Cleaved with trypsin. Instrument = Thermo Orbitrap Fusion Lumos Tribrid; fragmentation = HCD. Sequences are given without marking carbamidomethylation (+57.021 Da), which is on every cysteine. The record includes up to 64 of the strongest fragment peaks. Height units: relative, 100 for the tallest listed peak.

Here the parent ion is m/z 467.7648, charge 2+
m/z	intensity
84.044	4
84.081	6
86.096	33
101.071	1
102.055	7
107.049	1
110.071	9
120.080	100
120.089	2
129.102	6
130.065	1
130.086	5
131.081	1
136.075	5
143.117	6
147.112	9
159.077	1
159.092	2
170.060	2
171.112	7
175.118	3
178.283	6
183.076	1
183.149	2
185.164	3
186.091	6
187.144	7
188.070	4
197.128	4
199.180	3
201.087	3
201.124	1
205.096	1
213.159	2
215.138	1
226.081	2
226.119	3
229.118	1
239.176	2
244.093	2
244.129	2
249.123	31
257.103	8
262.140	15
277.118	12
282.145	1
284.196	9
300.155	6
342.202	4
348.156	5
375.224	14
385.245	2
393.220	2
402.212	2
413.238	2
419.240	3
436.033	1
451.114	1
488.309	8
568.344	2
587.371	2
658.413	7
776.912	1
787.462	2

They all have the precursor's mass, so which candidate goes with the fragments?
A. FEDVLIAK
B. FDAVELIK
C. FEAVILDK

C. Match counts for b and y ions: 4 for A, 2 for B and 9 for C.

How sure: 99%
Marked peaks:
147.112 → y1
262.140 → y2
375.224 → y3
488.309 → y4
587.371 → y5
658.413 → y6
787.462 → y7
277.118 → b2
348.156 → b3
129.102 → y1-H2O
130.086 → y1-NH3
244.129 → y2-H2O
249.123 → a2
143.117 → int. AV-CO
171.112 → int. AV
183.076 → int. EA-H2O
185.164 → int. VI-CO
201.087 → int. EA
201.124 → int. LD-CO
213.159 → int. VI
229.118 → int. LD
282.145 → int. EAV-H2O
284.196 → int. AVI
300.155 → int. EAV
342.202 → int. ILD
413.238 → int. EAVI
84.044 → imm. E-H2O
84.081 → imm. K-NH3
86.096 → imm. L/I
102.055 → imm. E
120.080 → imm. F